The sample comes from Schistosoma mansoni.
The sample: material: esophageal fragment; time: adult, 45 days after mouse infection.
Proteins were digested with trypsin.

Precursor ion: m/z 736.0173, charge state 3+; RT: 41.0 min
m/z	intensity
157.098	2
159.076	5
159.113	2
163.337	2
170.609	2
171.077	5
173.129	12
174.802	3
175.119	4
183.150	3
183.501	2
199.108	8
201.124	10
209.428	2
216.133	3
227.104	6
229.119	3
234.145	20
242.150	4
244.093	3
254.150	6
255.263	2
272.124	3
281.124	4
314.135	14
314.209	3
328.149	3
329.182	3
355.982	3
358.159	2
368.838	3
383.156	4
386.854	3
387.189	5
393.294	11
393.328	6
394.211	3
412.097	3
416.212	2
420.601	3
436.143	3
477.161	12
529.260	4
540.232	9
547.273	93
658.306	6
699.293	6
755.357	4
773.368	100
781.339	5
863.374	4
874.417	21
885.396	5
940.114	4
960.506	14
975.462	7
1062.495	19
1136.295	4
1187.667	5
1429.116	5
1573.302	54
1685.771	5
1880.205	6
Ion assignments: 159.076 (b2), 173.129 (internal-SL-CO), 199.108 (internal-TP), 201.124 (internal-SL), 216.133 (y2-H2O), 227.104 (internal-PE), 229.119 (internal-ID), 234.145 (y2), 242.150 (internal-LQ), 244.093 (internal-NE), 254.150 (b3-H2O), 314.135 (internal-PTD), 328.149 (internal-TPE), 329.182 (internal-SLQ), 387.189 (b4), 416.212 (internal-SLQS), 529.260 (y5-H2O), 540.232 (internal-PEPTD), 547.273 (y5), 658.306 (y6-H2O), 699.293 (b7-H2O), 755.357 (y7-H2O), 773.368 (y7), 874.417 (y8), 885.396 (b9-H2O), 975.462 (y9), 1062.495 (y10)
Candidate: GTIDNESVSLQSTTPEPTDSK [0.90]
Modified residues: none
Molecular formula: C90H148N24O40
Bond coverage: 8 of 20
Protein match: serine--tRNA ligase (G4VIZ9)
Residues: 586-606
Protein's organism: Schistosoma mansoni